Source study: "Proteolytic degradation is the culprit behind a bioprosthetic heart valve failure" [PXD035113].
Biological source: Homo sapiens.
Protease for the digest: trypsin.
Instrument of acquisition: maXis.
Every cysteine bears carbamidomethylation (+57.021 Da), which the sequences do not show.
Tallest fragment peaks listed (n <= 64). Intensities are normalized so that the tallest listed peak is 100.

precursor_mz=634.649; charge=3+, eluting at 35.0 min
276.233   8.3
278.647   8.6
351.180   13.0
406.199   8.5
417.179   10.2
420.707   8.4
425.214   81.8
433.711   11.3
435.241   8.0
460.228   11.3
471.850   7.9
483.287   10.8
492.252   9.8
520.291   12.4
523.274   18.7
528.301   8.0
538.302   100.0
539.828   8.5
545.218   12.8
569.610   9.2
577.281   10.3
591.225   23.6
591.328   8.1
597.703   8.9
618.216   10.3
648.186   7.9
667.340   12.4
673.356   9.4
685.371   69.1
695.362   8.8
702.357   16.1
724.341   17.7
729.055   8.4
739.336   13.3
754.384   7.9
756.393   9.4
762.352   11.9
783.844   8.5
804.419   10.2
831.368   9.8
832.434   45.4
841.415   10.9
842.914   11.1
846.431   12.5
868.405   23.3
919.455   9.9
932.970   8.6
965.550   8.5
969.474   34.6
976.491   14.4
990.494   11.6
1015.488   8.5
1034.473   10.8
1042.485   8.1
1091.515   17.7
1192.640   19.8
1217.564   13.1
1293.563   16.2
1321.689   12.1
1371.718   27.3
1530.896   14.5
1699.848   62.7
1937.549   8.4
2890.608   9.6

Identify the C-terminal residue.
That is arginine (R).

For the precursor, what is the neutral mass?
In daltons, 1900.925, from (m/z − 1.00728) × 3.

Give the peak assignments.
y3 +YSR 425.214 | y4 +L 538.302 | y5 +F 685.371 | y6 +F 832.434 | y7 +S 919.455 | y8 +G 976.491 | y9 +D 1091.515 | y11 +DS 1293.563 | y15 1699.848 | b12 1217.564 | y4-H2O 520.291 | y15-H2O++ 841.415

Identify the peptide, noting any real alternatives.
{"TTPPVLDSDGSFFLYSR": "99%"}